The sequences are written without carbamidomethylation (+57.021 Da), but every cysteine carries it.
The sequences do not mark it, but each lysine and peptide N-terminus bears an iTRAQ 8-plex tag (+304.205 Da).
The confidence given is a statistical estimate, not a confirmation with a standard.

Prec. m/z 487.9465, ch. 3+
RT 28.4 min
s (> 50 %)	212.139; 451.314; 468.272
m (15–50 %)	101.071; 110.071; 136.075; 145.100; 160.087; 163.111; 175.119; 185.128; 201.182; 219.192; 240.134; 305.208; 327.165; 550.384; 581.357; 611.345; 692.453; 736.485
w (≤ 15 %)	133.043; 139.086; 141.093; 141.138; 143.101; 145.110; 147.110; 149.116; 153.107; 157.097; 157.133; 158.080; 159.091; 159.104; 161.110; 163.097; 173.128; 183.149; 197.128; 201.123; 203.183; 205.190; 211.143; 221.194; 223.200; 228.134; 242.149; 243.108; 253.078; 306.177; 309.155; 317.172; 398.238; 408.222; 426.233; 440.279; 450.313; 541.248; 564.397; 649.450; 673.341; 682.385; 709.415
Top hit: YIQAACK
Estimated confidence: 99%
Chemical formula: C51[13C]14H108N16[15N]2O17S
Theoretical neutral mass: 1460.8271 Da
Stretches of unproven order: none
Ions assigned: 451.314 = y1 | 611.345 = y2 | 306.177 = y2++ | 682.385 = y3 | 468.272 = b1 | 581.357 = b2 | 709.415 = b3 | 440.279 = a1 | 101.071 = imm Q | 133.043 = imm C(cam) | 136.075 = imm Y | 305.208 = whole tag

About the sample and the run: Taxon: Penaeus vannamei. Experimental condition: material: hepatopancreas; treatment: white spot syndrome virus infection; time: 12 h post infection. The peptides result from digestion with trypsin. The instrument in this experiment was Q Exactive HF.